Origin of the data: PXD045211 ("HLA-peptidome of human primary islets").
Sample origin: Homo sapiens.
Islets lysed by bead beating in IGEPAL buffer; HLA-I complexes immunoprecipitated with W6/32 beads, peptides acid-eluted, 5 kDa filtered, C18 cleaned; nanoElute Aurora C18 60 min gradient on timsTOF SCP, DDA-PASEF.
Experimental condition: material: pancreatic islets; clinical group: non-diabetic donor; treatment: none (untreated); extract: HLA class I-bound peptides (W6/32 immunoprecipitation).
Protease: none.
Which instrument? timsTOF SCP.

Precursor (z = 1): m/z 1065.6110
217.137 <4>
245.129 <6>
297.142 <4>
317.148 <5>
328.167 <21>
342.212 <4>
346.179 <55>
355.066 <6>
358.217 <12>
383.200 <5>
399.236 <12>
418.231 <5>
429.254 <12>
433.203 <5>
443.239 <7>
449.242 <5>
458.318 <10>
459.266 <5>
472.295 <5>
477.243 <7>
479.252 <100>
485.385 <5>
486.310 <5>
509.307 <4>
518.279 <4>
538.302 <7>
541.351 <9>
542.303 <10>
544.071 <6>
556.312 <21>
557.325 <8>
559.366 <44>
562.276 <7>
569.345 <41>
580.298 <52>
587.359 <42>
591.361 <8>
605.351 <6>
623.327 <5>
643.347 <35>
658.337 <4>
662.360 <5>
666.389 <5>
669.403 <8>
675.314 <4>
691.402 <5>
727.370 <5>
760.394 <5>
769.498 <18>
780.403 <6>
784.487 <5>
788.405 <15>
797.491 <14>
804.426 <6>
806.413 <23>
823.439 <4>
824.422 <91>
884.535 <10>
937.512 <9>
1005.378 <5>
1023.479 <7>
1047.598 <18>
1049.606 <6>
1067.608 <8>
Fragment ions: 217.137 -> int(PF-CO), 245.129 -> int(PF), 328.167 -> int(PFT-H2O), 346.179 -> int(PFT), 358.217 -> int(LPF), 458.318 -> a4, 459.266 -> int(LPFT), 479.252 -> y4, 486.310 -> b4, 556.312 -> int(PFTPL), 557.325 -> int(PFTPL) M+1, 559.366 -> a5, 569.345 -> b5-H2O, 580.298 -> y5, 587.359 -> b5, 643.347 -> int(PFTPLS), 727.370 -> y6, 769.498 -> a7, 797.491 -> b7, 806.413 -> y7-H2O, 824.422 -> y7, 884.535 -> b8, 937.512 -> y8, 1047.598 -> p-H2O
Putative IDs:
1) KLPFTPLSY (confidence 99%)
Mods: none
Molecular formula: C53H80N10O13
Precursor neutral mass: 1064.604 Da
Residues the ladder does not order: P6-L7